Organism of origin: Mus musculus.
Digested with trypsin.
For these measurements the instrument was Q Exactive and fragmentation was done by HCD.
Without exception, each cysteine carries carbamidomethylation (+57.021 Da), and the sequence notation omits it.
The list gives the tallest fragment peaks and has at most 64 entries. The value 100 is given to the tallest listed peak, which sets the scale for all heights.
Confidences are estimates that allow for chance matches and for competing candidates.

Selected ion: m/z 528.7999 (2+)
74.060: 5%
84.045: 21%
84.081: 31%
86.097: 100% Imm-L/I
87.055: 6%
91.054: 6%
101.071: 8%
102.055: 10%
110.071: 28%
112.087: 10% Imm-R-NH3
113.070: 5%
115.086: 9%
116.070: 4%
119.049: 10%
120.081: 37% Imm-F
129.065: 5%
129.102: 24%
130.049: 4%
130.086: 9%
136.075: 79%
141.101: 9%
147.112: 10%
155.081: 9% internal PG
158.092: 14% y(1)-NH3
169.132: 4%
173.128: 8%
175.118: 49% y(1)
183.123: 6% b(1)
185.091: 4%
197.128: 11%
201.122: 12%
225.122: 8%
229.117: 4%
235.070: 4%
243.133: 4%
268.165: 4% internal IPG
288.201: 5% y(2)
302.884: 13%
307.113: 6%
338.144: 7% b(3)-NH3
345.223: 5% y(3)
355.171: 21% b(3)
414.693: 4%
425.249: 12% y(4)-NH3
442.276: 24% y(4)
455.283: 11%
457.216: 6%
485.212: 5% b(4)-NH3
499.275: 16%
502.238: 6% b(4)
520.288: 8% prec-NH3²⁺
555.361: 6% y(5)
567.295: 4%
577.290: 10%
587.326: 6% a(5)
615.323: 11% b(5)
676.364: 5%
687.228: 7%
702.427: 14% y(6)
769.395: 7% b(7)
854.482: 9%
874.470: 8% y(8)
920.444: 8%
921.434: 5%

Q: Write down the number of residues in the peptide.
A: The peptide has 9 residues.

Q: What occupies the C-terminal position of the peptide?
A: Arginine (R)

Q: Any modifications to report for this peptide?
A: Yes: an acetaldehyde adduct on the N-terminus.

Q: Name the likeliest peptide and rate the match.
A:
* (+26.02)-RGDFIPGLR, probability 90%

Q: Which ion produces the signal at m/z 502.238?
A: The peak at m/z 502.238 is assigned to b(4), which represents the first 4 residues (RGDF), charge 1+.

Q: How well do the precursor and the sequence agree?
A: m/z (calc) = 528.8011; error = -2.2 ppm.